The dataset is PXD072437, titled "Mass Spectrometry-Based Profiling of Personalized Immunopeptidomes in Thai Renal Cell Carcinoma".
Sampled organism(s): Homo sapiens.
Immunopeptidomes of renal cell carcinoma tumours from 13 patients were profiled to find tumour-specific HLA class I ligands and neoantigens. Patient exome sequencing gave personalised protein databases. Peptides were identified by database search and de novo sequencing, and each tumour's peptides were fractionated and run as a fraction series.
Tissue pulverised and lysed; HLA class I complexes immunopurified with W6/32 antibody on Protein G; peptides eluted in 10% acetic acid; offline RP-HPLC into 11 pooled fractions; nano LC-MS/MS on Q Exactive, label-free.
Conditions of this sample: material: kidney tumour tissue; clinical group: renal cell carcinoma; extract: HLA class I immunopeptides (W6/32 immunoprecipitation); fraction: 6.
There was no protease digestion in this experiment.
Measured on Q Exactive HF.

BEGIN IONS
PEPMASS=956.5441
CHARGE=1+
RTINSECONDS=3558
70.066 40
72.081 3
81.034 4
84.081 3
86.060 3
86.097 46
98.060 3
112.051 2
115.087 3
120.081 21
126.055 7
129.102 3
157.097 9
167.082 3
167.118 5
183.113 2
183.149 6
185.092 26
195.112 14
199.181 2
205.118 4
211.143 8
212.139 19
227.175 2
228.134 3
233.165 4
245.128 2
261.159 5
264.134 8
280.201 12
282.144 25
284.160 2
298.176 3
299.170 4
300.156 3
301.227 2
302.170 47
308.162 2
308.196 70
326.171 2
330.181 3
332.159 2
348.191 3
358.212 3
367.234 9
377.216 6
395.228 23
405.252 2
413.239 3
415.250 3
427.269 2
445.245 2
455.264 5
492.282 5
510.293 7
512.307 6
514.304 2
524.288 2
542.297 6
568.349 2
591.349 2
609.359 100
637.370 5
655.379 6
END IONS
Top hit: FLSPPLPSV, almost certain
Modified residues: none
Chemical formula: C47H73N9O12
Theoretical neutral mass: 955.5379 Da
Mass error: -1.1 ppm
Matched intensity: 81%
Protein match: Transmembrane protein 91 (TMEM91, Q6ZNR0)
Precursor neutral mass: 955.537 Da
Residues the ladder does not order: F1-L2, S8-V9
Peak annotations: 70.07 -> imm(P); 72.08 -> imm(V); 86.10 -> imm(L/I); 120.08 -> imm(F); 157.10 -> int(SP-CO); 167.08 -> int(SP-H2O); 167.12 -> int(PP-CO); 183.15 -> int(PL-CO); 185.09 -> int(SP); 195.11 -> int(PP); 205.12 -> y(2)+; 211.14 -> int(PL); 233.17 -> a(2)+; 261.16 -> b(2)+; 264.13 -> int(SPP-H2O); 282.14 -> int(SPP); 284.16 -> y(3)-H2O+; 298.18 -> int(LSP); 302.17 -> y(3)+; 308.20 -> int(PPL); 348.19 -> b(3)+; 395.23 -> int(LSPP); 405.25 -> int(PPLP); 415.25 -> y(4)+; 445.25 -> b(4)+; 492.28 -> int(PPLPS); 512.31 -> y(5)+; 514.30 -> a(5)+; 524.29 -> b(5)-H2O+; 542.30 -> b(5)+; 591.35 -> y(6)-H2O+; 609.36 -> y(6)+; 637.37 -> b(6)-H2O+; 655.38 -> b(6)+